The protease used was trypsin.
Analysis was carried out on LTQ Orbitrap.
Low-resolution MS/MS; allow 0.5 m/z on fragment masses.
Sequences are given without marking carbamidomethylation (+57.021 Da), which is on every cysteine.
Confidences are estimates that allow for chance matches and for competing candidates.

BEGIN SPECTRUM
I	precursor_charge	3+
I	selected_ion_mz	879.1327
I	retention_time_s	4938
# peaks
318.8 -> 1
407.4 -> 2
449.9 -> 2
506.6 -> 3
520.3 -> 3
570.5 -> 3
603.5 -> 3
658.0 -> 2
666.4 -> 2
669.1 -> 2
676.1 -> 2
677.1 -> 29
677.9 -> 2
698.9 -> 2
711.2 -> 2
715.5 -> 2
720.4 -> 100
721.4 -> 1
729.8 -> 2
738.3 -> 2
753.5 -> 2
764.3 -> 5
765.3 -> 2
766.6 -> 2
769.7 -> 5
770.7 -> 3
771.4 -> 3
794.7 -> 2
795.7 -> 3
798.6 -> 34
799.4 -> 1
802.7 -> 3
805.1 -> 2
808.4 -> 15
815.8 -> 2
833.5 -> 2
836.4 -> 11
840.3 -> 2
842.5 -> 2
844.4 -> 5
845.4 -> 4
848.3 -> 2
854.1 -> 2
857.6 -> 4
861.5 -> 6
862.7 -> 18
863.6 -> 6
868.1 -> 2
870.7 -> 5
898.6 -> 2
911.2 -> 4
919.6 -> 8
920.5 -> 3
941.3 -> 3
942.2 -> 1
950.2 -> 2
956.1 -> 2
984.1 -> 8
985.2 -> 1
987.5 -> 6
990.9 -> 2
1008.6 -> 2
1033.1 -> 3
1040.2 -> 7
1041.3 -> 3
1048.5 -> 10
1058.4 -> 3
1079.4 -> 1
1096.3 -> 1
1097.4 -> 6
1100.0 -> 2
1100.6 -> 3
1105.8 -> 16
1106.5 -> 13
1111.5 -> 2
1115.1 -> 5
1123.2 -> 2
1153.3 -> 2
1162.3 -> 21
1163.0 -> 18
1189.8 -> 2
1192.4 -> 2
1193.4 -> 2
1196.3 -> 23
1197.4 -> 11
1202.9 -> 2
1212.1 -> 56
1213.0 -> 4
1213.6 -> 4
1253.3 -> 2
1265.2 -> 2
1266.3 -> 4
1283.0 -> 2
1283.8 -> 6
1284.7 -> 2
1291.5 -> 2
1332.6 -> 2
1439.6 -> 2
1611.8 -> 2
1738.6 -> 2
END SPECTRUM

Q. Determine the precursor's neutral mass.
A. With 1.00728 as the proton mass, (m/z − 1.00728) × 3 = 2634.376 Da.

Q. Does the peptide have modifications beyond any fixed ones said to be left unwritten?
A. Yes, this peptide has a heavy SILAC label on K17 and a heavy SILAC label on R23.

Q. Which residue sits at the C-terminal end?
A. Arginine, R.

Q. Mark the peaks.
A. 520.3 is y(4), 677.1 is y(11)^2, 720.4 is y(12)^2, 764.3 is y(6), 765.3 is y(6) isotope, 798.6 is y(14)^2, 808.4 is y(21)^3, 862.7 is y(15)^2, 911.2 is b(8), 919.6 is y(16)^2, 984.1 is y(17)^2, 1048.5 is y(18)^2, 1058.4 is b(19)^2, 1097.4 is b(10), 1105.8 is y(19)^2 or b(20)-H2O^2, 1115.1 is b(20)^2, 1162.3 is y(20)^2, 1196.3 is b(11), 1197.4 is b(11) isotope, 1212.1 is y(21)^2

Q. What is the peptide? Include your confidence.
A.
  LVVLDEELEGVSPDELK(+6.02)DELPER(+6.02) (99%)

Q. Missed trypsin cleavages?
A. It has none.

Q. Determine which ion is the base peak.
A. At m/z 720.4: y(12)^2, corresponding to the last 12 residues (SPDELKDELPER), charge 2+.